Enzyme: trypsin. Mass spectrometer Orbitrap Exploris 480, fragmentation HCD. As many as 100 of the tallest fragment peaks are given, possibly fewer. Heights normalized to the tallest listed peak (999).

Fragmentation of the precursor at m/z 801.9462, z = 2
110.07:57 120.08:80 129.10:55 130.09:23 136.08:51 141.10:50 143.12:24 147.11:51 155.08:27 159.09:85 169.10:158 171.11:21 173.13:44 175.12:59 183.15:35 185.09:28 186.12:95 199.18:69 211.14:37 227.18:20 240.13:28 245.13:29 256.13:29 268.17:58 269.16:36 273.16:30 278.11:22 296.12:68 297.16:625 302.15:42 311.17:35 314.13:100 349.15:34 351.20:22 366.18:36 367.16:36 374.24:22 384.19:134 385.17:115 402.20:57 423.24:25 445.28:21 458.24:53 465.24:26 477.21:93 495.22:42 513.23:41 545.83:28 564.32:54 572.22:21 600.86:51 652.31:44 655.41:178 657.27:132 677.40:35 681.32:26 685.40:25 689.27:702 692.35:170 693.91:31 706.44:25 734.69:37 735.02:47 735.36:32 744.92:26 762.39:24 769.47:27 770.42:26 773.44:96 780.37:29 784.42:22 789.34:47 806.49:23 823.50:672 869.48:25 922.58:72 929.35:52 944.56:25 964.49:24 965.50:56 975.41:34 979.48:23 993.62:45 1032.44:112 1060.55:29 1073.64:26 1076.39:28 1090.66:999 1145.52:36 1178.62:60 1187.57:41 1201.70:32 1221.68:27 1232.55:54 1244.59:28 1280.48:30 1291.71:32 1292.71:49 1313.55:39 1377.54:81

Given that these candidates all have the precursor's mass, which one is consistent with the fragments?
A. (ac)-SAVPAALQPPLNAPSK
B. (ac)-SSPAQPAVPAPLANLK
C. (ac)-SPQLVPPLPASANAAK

Candidate B. The number of matched b and y ions is 1 for A, 14 for B and 1 for C.

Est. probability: 0.99
Fragment matches: y1-H2O (129.10), y1-NH3 (130.09), y1 (147.11), internal SPA (256.13), internal PAV (268.17), b3-H2O (296.12), internal PAQ (297.16), b3 (314.13), b4-H2O (367.16), y3 (374.24), internal SPAQ (384.19), b4 (385.17), y4 (445.28), internal PAQPA (465.24), b5-H2O (495.22), b5 (513.23), y11²⁺ (545.83), internal PAQPAV (564.32), y6 (655.41), b7 (681.32), y14-NH3²⁺ (685.40), y14²⁺ (693.91), b8-H2O (762.39), y8-NH3 (806.49), y8 (823.50), y9 (922.58), y10 (993.62), y11-NH3 (1073.64), y11 (1090.66), y12-NH3 (1201.70)